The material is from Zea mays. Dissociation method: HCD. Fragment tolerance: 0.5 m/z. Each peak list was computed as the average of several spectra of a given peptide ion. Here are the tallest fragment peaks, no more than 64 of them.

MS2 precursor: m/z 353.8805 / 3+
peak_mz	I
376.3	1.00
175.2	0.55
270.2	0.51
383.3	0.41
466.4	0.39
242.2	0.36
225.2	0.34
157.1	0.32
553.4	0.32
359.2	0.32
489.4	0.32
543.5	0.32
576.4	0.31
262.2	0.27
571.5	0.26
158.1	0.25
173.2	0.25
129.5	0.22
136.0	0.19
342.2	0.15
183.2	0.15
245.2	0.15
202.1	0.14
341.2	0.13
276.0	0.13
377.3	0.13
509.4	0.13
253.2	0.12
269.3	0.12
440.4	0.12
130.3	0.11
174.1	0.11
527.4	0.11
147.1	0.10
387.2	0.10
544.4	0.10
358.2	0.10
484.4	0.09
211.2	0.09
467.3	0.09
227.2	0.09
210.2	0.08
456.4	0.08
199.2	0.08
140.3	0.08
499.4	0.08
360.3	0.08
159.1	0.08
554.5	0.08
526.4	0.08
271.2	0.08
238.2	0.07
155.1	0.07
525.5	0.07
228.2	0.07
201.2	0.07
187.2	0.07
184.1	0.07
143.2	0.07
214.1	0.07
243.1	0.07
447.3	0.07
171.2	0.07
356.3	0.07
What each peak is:
y1+ 175.2
y2+ 262.2
y3+ 376.3
y4+ 489.4
y5+ 576.4
b2+ 270.2
b3+ 383.3
b4+ 484.4
b5+ 571.5
y1-H2O+ 157.1
y3-H2O+ 358.2
b2-NH3+ 253.2
a2+ 242.2
y4++ or y2-NH3+ 245.2
y3+ iso1 377.3
Rank 1: RILTSLNSR 99%
PTMs: none
Calculated mass: 1058.6196 Da
Stretches of unproven order: R1-I2